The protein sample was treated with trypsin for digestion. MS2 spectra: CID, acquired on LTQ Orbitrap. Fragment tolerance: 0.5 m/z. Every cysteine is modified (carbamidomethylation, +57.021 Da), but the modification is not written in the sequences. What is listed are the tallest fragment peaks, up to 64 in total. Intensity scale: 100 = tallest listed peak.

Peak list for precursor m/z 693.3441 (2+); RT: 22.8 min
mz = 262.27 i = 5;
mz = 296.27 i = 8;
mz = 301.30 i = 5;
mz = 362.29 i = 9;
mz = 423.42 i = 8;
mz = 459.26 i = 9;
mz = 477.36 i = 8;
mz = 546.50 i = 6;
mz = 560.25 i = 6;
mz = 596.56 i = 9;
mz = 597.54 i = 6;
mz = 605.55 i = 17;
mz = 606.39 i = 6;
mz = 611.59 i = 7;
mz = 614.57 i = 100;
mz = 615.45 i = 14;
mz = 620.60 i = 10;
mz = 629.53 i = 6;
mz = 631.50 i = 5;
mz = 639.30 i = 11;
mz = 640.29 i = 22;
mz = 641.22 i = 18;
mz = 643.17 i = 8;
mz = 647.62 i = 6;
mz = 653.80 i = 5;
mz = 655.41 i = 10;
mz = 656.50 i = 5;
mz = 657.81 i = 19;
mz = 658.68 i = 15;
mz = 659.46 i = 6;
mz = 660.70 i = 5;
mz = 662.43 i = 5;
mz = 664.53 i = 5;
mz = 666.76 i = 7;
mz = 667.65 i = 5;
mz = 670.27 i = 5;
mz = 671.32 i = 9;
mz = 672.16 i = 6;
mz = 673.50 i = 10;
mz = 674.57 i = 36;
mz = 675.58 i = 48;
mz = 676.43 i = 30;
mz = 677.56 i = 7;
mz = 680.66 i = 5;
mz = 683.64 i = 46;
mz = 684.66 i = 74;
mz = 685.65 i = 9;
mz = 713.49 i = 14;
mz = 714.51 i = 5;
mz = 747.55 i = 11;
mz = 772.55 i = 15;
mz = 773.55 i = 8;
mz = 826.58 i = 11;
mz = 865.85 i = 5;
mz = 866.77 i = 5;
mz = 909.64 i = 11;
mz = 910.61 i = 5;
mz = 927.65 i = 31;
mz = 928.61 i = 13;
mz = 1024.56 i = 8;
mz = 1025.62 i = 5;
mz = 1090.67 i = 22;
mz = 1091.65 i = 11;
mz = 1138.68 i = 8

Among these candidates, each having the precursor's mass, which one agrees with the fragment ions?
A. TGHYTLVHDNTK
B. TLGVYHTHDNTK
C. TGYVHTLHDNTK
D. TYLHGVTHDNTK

Option A: TGHYTLVHDNTK. The b and y ion matches total 17 for A, 10 for B, 10 for C and 10 for D.

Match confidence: 99%
Peak identities:
y3 +NTK: 362.29
y4 +D: 477.36
y6 +VH: 713.49
y7 +L: 826.58
y8 +T: 927.65
y9 +Y: 1090.67
y11++ +GH: 643.17
b3 +TGH: 296.27
b4 +Y: 459.26
b5 +T: 560.25
b6 +L: 673.50
b7 +V: 772.55
b8 +H: 909.64
b9 +D: 1024.56
b10 +N: 1138.68
b11++ +T: 620.60
y10-H2O++: 605.55
b6-H2O: 655.41
y5 or y10++: 614.57
precursor-H2O++: 684.66
b6-H2O isotope: 656.50
y6 isotope: 714.51
b7 isotope: 773.55
y8 isotope: 928.61
b9 isotope: 1025.62
y9 isotope: 1091.65